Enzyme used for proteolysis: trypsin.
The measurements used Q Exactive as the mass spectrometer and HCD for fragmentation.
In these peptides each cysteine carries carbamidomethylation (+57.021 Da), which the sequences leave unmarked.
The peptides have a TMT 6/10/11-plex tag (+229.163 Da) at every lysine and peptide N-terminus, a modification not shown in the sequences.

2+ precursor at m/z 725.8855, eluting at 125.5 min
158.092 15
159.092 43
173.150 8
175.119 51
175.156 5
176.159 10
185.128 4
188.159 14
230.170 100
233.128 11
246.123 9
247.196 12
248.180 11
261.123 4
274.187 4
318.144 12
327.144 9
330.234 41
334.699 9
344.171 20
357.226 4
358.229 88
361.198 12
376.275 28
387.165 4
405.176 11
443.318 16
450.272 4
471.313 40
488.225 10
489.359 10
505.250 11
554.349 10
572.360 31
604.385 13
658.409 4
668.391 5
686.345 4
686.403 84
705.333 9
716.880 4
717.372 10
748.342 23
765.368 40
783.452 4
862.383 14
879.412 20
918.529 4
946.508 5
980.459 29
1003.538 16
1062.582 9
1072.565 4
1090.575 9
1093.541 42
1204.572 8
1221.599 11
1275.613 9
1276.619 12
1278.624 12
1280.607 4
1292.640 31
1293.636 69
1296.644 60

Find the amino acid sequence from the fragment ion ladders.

Given a precursor m/z of 725.8855 and a charge of 2+, the neutral mass equals 1449.756 Da.

The y-ion series, read from the C-terminus, with a start of 19.018 (water plus a proton):
y1 175.119: +156.101 = R
y2 361.198: +186.079 = W
y4 505.250: +144.052 = a gap, perhaps G + S
y6 765.368: +260.118 = a gap, perhaps L/I + M(+15.99), or P + Y
y7 879.412: +114.044 = N
y8 980.459: +101.047 = T
y9 1093.541: +113.082 = L/I
Between the last y ion and the whole peptide (MH+): 357.22 = Q with the terminal +229.16

b series, read from the N-terminus, beginning at a proton (1.007):
b1 358.229: +357.222 = Q with the terminal +229.16
b2 471.313: +113.084 = L/I
b3 572.360: +101.047 = T
b4 686.403: +114.043 = N
b5 783.452: +97.049 = P
b7 1003.538: +220.086 = a gap, perhaps G + Y
b8 1090.575: +87.037 = S
How far from the last b ion to MH+ minus water? 342.18 = a gap, perhaps R + W

b 783.452 plus y 505.250 differs from the neutral mass plus two protons by 163.07 = Y
b 1003.538 plus y 505.250 differs from the neutral mass plus two protons by 57.02 = G

The peptide QLTNPYGSWR is the match, with a theoretical mass of 1449.757 Da. Note that the steps do not separate L from I.

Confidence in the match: confident
Assignments: 230.170 -> whole tag; 358.229 -> b(1)+; 686.403 -> b(4)+; 175.119 -> y(1)+; 159.092 -> immonium W; 1093.541 -> y(9)+; 330.234 -> a(1)+; 471.313 -> b(2)+; 765.368 -> y(6)+; 572.360 -> b(3)+; 980.459 -> y(8)+; 748.342 -> y(6)-NH3+; 344.171 -> y(2)-NH3+; 879.412 -> y(7)+; 1003.538 -> b(7)+; 443.318 -> a(2)+; 158.092 -> y(1)-NH3+; 862.383 -> y(7)-NH3+; 361.198 -> y(2)+; 318.144 -> int. PYG; 233.128 -> int. PY-CO; 505.250 -> y(4)+; 405.176 -> int. PYGS; 488.225 -> y(4)-NH3+; 717.372 -> prec-NH3++; 554.349 -> b(3)-H2O+; 1062.582 -> a(8)+; 1090.575 -> b(8)+; 668.391 -> b(4)-H2O+; 658.409 -> a(4)+; 261.123 -> int. PY; 783.452 -> b(5)+; 716.880 -> prec-H2O++; 1072.565 -> b(8)-H2O+